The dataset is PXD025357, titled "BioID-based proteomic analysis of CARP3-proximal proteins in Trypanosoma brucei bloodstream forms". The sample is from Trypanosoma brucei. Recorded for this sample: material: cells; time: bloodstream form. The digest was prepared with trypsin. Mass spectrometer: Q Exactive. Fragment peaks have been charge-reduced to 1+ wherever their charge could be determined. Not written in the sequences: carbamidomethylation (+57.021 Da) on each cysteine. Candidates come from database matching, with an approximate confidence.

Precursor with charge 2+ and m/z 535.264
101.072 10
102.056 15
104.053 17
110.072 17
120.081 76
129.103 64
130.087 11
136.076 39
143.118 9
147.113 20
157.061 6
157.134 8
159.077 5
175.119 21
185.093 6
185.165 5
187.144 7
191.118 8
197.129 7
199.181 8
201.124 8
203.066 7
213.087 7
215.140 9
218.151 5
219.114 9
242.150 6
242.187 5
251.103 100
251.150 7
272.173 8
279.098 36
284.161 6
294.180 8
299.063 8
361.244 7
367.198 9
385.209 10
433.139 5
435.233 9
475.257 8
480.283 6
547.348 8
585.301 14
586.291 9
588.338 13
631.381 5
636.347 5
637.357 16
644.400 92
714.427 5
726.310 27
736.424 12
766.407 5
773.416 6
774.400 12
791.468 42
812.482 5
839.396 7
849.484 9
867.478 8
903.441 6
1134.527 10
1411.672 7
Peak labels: y(1)+ +K = 147.113, y(5)+ = 637.357, y(6)+ +V = 736.424, b(2)+ +SD = 203.066, y(1)-H2O+ = 129.103, y(1)-NH3+ = 130.087, imm(E) = 102.056, imm(M) = 104.053, imm(F) = 120.081
Suggested sequence: SDMVELFTK (firm)
PTMs: none
Formula: C47H76N10O16S
Calculated mass: 1068.5161 Da
Explained intensity: 25%
Cleavages seen: 4 of 8
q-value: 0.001
Order not fixed by the main ion series: S1-D2, E5-T8